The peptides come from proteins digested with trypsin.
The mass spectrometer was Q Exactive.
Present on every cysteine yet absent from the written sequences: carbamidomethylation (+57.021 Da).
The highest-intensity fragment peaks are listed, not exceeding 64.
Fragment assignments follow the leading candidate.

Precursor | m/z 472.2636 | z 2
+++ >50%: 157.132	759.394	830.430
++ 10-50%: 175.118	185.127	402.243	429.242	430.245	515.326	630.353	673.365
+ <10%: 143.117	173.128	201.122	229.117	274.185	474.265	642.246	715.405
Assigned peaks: 175.118 y1, 274.185 y2, 402.243 y3, 515.326 y4, 630.353 y5, 759.394 y6, 830.430 y7, 185.127 b2, 157.132 a2, 201.122 int(DL-28), 229.117 int(DL)
Call: LAEDLQVR (confidence 0.99)
Modified residues: none | Monoisotopic mass: 942.5134 Da | Matched intensity: 84% | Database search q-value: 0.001 | Order not fixed by the main ion series: none